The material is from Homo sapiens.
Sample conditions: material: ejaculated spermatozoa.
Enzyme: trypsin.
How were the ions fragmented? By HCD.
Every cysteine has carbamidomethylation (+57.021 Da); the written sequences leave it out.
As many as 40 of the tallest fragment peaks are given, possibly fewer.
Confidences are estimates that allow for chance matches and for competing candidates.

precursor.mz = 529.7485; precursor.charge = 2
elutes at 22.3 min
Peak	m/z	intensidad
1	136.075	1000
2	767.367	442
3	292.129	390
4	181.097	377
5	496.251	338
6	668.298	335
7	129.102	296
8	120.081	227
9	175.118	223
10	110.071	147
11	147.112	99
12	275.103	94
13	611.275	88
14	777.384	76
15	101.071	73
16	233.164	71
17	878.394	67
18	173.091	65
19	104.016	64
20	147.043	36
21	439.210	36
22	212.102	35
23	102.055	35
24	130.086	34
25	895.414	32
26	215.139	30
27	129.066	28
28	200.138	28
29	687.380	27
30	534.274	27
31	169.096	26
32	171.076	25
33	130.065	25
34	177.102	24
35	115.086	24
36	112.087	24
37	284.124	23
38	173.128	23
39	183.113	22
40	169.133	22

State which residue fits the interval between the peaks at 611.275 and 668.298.
Gap of 57.023 observed, consistent with residue mass 57.021 for glycine (G).

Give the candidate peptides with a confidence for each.
YQVGN[+0.9840]TYGR [almost certain, 99%]

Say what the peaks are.
101.07 immonium Q
112.09 immonium R-NH3
136.08 immonium Y
175.12 y1
275.10 b2-NH3
292.13 b2
439.21 y8-H2O^2
496.25 y4
611.28 y5
668.30 y6
767.37 y7
878.39 y8-NH3
895.41 y8